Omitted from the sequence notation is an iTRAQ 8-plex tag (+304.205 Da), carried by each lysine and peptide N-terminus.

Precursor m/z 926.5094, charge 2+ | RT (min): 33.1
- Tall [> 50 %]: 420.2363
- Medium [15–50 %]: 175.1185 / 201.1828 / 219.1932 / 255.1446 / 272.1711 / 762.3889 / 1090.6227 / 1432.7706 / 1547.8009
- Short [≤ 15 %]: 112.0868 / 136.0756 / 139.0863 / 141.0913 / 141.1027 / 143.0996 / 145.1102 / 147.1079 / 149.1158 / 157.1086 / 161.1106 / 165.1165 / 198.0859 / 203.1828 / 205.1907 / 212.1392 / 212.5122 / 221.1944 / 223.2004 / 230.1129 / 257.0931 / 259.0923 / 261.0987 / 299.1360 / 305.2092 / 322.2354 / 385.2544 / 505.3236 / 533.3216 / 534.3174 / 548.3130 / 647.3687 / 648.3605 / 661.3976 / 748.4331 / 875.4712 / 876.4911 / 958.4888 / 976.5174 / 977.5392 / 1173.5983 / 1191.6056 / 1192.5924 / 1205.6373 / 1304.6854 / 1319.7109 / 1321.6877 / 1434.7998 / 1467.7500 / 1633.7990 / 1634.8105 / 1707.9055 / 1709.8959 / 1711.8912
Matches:
#1 DINDLTQSIYIPR (low)
#2 DINDITQSIYIPR (low)
The I/L forms fit the peaks equally well.
Fragment annotation (first sequence): 175.1185 y1 +R, 272.1711 y2 +P, 385.2544 y3 +I, 548.3130 y4 +Y, 661.3976 y5 +I, 748.4331 y6 +S, 876.4911 y7 +Q, 977.5392 y8 +T, 1090.6227 y9 +L, 1205.6373 y10 +D, 1319.7109 y11 +N, 1432.7706 y12 +I, 420.2363 b1 +D, 533.3216 b2 +I, 647.3687 b3 +N, 762.3889 b4 +D, 875.4712 b5 +L, 976.5174 b6 +T, 1191.6056 b8 +QS, 1304.6854 b9 +I, 1467.7500 b10 +Y, 157.1086 y1-H2O, 255.1446 y2-NH3, 1173.5983 b8-H2O, 505.3236 a2, 230.1129 internal TQ, 112.0868 imm. R-NH3, 136.0756 imm. Y, 305.2092 tag ion

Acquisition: Species sampled: Acanthochromis polyacanthus. Recorded for this sample: material: whole brain; time: juvenile, 5 weeks old; extract: protein, tryptic peptides, SCX fractionated; mixed channels: control and elevated CO2 (short-term, long-term, inter-generational) for sensitive and tolerant parental phenotypes. Digestion protease: trypsin. The instrument used was Q Exactive HF.